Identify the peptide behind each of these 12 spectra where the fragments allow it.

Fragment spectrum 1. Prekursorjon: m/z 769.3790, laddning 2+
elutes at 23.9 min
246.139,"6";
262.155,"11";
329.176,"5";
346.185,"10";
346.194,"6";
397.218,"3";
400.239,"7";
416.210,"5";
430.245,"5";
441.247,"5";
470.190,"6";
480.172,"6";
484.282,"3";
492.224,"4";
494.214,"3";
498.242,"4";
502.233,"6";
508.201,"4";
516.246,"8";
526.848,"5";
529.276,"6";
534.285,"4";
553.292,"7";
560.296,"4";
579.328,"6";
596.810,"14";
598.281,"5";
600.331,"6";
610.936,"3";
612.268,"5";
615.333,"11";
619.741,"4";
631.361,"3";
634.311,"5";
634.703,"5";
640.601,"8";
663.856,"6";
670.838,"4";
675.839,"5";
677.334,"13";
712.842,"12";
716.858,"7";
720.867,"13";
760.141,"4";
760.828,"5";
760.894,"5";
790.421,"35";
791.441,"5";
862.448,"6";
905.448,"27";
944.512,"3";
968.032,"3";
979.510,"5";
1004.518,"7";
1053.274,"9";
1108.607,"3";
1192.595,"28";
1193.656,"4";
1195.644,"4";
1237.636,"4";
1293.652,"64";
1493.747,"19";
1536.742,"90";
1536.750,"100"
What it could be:
1) IMTSTVDIK[Carbamidomethyl]DDSR: 0.45
2) IMTSTVDIKD[Carbamidomethyl]DSR: 0.15
3) IMTSTVDIKDD[Carbamidomethyl]SR: 0.15
Explained peaks (best match): 1293.65 y11; 790.42 y6; 1192.60 y10; 905.45 y7; 596.81 y10 2+; 677.33 y5; 615.33 b6-H2O; 262.16 y2; 346.19 b3; 1004.52 y8; 553.29 y9 2+

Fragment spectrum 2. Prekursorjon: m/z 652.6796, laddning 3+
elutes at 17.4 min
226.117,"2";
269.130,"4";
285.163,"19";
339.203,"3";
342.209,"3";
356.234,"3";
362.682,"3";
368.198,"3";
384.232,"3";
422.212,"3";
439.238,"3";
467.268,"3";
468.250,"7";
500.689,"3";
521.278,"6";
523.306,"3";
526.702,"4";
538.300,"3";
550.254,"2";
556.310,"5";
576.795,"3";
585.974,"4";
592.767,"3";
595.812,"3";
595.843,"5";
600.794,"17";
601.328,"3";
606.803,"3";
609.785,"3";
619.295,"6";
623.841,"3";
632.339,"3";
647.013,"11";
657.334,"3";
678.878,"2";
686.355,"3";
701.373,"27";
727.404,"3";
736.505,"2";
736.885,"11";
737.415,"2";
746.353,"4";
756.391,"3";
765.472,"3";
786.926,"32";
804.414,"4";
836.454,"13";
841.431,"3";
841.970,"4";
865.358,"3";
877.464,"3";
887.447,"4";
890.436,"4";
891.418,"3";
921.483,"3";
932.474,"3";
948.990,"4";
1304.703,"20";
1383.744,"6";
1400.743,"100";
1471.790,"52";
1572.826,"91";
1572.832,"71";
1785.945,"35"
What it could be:
1) AVNVTAPGGGSLKK[Carbamidomethyl]ENNSR: 0.35
Explained peaks: 1400.74 y13; 1572.83 y15; 1471.79 y14; 1785.95 y17; 786.93 y15 2+; 285.16 b3; 836.45 y16 2+; 647.01 precursor-NH3 3+; 468.25 b5-NH3; 619.30 y5; 556.31 b6; 804.41 y6; 269.13 int(PGGG); 538.30 b6-H2O; 356.23 a4; 467.27 b5-H2O; 384.23 b4; 523.31 y8 2+; 623.84 y11 2+

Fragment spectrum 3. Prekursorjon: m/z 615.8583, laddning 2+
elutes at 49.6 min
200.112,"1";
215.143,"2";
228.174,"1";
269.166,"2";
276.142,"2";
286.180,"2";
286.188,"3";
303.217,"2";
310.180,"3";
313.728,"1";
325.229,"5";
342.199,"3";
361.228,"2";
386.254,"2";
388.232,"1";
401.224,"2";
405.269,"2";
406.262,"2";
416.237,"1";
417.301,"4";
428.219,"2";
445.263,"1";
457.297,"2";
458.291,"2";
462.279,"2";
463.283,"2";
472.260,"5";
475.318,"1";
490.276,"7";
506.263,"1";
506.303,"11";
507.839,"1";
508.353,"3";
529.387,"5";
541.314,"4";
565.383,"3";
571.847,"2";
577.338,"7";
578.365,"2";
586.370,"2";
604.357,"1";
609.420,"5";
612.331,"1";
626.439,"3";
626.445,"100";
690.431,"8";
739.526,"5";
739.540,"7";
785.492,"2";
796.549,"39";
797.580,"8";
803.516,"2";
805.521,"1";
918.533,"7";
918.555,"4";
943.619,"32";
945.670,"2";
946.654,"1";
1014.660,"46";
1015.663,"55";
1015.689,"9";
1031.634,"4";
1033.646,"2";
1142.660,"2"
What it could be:
1) AQLDILAPVKY: 0.90
Theoretical neutral mass: 1229.7020 Da
Peptide ends: one end was not made by the enzyme
Explained peaks: 506.30 y4; 690.43 y6; 918.53 y8; 577.34 y5; 1031.63 y9; 541.31 b5; 310.18 y2; 428.22 b4; 803.52 y7; 1142.66 y10-NH3

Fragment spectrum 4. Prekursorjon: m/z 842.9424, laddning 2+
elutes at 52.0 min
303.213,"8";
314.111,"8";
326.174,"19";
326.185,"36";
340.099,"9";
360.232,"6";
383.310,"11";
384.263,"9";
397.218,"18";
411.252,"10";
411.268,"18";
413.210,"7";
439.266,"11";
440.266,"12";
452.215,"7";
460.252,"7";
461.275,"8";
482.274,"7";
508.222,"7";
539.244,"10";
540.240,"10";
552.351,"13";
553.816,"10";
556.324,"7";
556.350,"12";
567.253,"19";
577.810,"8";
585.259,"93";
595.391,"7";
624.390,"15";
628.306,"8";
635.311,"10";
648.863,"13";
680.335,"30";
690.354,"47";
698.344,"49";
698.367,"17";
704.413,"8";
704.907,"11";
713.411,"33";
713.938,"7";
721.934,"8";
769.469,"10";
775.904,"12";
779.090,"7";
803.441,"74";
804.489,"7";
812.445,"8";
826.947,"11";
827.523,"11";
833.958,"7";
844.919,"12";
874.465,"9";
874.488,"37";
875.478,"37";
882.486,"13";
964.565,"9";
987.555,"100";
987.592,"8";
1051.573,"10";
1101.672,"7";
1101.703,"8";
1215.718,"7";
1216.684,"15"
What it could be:
1) [Carbamidomethyl]-DSPLDIIAINDTGGVK: 0.30
2) D[Carbamidomethyl]SPLDIIAINDTGGVK: 0.10
Explained peaks (best match): 987.56 y10; 585.26 b5; 803.44 y8; 698.34 b6; 690.35 y7; 713.41 y14 2+; 680.34 b6-H2O; 567.25 b5-H2O; 326.17 int(PLD); 704.91 y14-NH3 2+; 874.47 y9; 461.28 y5; 704.41 y14-H2O 2+; 452.22 b4-H2O; 833.96 precursor-H2O 2+; 413.21 int(SPLD); 360.23 y4

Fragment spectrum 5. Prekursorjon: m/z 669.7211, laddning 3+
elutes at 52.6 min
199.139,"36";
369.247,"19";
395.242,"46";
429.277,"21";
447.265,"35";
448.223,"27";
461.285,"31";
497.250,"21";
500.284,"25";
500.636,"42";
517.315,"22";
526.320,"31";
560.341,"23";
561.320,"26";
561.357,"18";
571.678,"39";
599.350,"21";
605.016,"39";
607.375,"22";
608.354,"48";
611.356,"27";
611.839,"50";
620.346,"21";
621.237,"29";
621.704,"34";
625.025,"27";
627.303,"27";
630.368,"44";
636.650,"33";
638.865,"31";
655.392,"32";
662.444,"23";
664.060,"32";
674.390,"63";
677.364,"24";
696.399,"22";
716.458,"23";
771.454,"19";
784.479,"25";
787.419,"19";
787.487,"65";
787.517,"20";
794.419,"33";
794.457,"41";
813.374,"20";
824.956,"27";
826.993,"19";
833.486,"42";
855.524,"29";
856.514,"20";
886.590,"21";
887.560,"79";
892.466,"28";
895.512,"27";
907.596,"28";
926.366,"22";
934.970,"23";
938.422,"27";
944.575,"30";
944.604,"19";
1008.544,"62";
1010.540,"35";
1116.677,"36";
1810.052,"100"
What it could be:
1) VPTPNVSVVDLVINVEK[Carbamidomethyl]K: 0.25
2) VPTPNVSVVDLVINVE[Carbamidomethyl]KK: 0.10
Explained peaks (best match): 674.39 y5; 1008.54 b10; 794.46 b8; 677.36 b7-H2O; 560.34 y4

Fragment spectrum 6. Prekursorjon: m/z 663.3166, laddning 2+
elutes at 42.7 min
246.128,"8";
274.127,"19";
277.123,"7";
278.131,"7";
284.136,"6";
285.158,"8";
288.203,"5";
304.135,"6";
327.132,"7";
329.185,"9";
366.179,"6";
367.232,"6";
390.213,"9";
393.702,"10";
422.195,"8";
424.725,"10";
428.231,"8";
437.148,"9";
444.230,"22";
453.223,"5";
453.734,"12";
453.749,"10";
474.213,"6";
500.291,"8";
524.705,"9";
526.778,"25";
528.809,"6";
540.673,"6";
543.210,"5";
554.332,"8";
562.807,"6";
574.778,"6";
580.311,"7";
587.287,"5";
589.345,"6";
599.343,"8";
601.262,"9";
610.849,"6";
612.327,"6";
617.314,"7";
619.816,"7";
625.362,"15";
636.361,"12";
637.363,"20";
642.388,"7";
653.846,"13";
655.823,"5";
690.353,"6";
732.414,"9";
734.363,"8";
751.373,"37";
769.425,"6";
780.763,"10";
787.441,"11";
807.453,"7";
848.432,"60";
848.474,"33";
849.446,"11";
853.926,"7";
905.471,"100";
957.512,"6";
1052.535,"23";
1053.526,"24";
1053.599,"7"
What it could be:
1) SWFGPN[Deamidated]GQYIR: 0.50
2) SWFGPNGQ[Deamidated]YIR: 0.45
Explained peaks (best match): 848.43 y7; 751.37 y6; 1052.54 y9; 424.73 y7 2+; 246.13 a2; 288.20 y2; 453.22 y8 2+

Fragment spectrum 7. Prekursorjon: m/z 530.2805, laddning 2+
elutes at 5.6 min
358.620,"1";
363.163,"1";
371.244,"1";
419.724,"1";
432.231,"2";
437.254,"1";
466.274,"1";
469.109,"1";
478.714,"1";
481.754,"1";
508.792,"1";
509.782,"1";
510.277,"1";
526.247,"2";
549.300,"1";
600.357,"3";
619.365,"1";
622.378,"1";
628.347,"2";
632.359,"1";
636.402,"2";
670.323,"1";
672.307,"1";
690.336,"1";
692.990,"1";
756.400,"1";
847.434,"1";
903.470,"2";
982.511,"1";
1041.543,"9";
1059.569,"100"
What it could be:
1) RTLQEQER: 0.70
Explained peaks: 628.35 b5; 903.47 y7; 672.31 y5-NH3; 371.24 b3; 756.40 b6

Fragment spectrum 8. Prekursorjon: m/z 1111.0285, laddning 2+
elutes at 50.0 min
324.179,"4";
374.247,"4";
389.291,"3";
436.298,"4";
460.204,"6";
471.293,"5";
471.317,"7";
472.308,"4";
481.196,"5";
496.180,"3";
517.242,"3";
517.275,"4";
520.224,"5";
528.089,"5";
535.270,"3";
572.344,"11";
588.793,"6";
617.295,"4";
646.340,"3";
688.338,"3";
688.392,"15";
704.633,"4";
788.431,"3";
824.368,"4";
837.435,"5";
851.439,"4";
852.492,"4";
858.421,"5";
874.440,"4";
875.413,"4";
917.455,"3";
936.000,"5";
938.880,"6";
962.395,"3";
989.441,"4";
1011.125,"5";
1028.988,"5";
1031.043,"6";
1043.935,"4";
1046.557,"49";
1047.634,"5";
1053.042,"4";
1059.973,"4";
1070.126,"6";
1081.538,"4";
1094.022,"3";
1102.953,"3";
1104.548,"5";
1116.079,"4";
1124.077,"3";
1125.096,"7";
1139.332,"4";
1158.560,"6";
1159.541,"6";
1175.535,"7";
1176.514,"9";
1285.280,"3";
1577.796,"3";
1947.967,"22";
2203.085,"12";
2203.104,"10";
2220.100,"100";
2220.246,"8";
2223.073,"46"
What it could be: no reliable match

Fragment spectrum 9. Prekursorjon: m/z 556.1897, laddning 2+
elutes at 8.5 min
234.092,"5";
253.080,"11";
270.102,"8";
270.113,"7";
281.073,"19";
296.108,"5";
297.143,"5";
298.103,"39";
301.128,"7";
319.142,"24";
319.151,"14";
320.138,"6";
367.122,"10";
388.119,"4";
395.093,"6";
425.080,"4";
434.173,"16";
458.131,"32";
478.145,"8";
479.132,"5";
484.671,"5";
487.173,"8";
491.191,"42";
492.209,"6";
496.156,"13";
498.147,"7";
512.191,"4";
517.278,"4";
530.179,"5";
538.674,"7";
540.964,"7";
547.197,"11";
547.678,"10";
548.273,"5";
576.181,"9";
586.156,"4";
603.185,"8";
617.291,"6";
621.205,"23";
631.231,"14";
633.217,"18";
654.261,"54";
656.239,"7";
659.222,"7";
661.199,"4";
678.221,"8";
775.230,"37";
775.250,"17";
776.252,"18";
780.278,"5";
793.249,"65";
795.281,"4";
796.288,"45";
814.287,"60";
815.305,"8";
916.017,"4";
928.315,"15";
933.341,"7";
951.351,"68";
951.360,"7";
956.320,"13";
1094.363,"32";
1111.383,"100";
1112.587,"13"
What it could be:
1) C[Carbamidomethyl]HC[Carbamidomethyl]YGDYH: 0.99
Theoretical neutral mass: 1110.3647 Da
Peptide ends: one end was not made by the enzyme
Explained peaks: 1111.38 precursor; 951.35 y7; 793.25 b6; 814.29 y6; 654.26 y5; 796.29 y6-H2O; 491.19 y4; 298.10 b2; 775.23 b6-H2O; 458.13 b3; 319.14 y2; 621.21 b4; 434.17 y3; 928.32 a7; 496.16 int(C[Carbamidomethyl]YGD); 956.32 b7; 547.20 precursor-H2O 2+; 547.68 precursor-NH3 2+; 270.10 a2; 603.19 b4-H2O; 678.22 b5; 933.34 y7-H2O; 388.12 b6-H2O 2+

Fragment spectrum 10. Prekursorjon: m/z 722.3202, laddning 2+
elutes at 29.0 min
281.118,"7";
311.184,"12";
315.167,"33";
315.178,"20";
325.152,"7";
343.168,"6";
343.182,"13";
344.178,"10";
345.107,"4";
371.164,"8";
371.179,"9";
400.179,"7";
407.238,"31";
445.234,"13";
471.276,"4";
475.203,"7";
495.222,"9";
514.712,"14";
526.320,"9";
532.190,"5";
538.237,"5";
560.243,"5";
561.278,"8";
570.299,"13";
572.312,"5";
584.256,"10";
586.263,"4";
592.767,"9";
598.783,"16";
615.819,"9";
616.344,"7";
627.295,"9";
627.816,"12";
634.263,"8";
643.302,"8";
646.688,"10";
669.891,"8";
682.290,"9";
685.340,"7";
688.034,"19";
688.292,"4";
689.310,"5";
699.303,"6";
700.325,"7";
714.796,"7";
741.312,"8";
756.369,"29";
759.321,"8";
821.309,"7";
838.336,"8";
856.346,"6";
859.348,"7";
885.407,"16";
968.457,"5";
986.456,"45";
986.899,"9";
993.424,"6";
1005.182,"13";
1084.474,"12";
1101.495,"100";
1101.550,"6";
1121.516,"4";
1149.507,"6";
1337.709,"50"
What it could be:
1) N[Deamidated]GGIDTEADYPYK: 0.98
Theoretical neutral mass: 1442.6202 Da
Explained peaks: 1101.50 y9; 986.46 y8; 407.24 y3; 756.37 y6; 598.78 y10-H2O 2+; 885.41 y7; 570.30 y4; 1084.47 y9-NH3; 627.30 y11-H2O 2+; 759.32 b8; 741.31 b8-H2O; 325.15 b4-H2O; 685.34 y5; 856.35 b9-H2O; 343.17 b4; 968.46 y8-H2O; 688.29 b7

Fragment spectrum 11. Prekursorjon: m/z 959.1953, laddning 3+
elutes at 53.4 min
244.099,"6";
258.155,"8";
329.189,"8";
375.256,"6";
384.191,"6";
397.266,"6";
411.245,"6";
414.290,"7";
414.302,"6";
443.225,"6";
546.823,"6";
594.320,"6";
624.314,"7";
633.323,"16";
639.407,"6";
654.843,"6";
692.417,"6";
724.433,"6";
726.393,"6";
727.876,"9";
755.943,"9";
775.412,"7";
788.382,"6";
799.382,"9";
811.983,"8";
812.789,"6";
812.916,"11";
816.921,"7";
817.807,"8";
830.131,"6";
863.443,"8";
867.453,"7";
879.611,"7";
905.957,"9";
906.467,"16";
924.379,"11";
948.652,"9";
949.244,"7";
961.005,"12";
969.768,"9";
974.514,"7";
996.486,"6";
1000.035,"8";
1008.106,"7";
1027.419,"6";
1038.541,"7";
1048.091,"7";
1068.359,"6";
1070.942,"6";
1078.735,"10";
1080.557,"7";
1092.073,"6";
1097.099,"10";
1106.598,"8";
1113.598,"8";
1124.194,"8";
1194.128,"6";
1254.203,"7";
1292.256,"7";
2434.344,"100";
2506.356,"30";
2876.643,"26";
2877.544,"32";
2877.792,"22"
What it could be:
1) [Carbamidomethyl]-SGLLAPIEAEPELEVPKELISQSQLK: 0.15
2) SGLLAPIE[Carbamidomethyl]AEPELEVPKELISQSQLK: 0.05
3) SGLLAPIEAE[Carbamidomethyl]PELEVPKELISQSQLK: 0.05
Explained peaks (best match): 1038.54 b10

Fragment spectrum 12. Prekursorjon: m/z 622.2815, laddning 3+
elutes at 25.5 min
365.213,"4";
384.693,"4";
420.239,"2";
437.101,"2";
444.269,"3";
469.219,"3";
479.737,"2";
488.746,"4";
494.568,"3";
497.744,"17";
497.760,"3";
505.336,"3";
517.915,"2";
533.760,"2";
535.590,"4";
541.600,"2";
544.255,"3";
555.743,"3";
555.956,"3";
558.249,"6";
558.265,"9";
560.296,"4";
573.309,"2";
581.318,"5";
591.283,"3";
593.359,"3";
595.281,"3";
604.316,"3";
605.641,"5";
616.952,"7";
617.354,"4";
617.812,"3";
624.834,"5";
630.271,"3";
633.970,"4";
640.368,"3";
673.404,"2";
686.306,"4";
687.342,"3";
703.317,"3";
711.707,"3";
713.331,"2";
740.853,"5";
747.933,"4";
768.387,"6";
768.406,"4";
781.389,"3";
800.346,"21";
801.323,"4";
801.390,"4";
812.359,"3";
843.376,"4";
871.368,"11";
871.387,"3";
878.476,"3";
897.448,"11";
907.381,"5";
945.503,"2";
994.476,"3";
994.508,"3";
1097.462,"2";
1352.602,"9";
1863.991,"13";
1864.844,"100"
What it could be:
1) C[Pyro-carbamidomethyl]VAAKGDDAPEC[Carbamidomethyl]DKFAK: 0.35
Explained peaks: 1864.84 precursor; 800.35 b8; 497.74 y8 2+; 871.37 b9; 1352.60 y12; 768.39 y6; 740.85 y13 2+; 365.21 y3; 843.38 a9; 384.69 y6 2+; 994.48 y8; 1097.46 b11; 517.92 y14 3+

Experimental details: The sample originates from Arabidopsis thaliana. Sample conditions: material: seedlings; time: 10 days; extract: anti-GFP immunoprecipitation. The peptides come from proteins digested with trypsin. Mass spectrometer: timsTOF Pro. Fragmentation method: CID.